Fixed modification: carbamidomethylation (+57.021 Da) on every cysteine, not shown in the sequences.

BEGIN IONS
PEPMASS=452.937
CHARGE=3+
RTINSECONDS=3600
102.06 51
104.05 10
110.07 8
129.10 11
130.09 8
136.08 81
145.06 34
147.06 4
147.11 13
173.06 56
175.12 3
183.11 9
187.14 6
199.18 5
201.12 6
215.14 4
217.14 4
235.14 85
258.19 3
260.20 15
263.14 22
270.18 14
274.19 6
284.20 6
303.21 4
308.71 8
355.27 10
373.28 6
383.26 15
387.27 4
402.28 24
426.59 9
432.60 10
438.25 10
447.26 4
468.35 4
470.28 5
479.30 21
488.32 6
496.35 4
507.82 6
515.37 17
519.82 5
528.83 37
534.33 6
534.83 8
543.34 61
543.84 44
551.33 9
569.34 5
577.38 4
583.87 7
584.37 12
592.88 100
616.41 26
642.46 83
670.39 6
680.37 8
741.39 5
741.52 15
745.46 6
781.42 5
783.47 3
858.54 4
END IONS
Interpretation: [Carbamyl]-EVARLETLVRK
Conf.: almost certain
Modified residues: carbamylation on the N-terminus
Monoisotopic mass: 1355.7885 Da
Cleavages seen: 9 of 10
Protein's organism: Homo sapiens
Precursor neutral mass: 1355.789 Da
Order taken from the database: V2-A3
What each peak is:
102.06: immonium E
129.10: y1-18
130.09: y1-17
145.06: a1
147.11: y1
173.06: b1
258.19: y4^2+
303.21: y2
308.71: y5^2+
402.28: y3
447.26: precursor-17^3+
470.28: int(ARLE)
507.82: y8^2+
515.37: y4
534.33: y9-18^2+
534.83: y9-17^2+
583.87: y10-18^2+
584.37: y10-17^2+
592.88: y10^2+
616.41: y5
741.39: b6
745.46: y6
858.54: y7

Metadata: In terms of species, the sample is from Homo sapiens. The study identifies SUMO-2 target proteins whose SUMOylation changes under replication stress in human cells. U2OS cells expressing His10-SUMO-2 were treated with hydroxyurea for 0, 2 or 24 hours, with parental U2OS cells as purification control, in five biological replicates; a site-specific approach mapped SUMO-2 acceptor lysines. Sample conditions: strain: U2OS; treatment: hydroxyurea; time: 24 h; extract: His10-SUMO-2 conjugate purification (denaturing). Digested with trypsin. Fragmentation was done with HCD.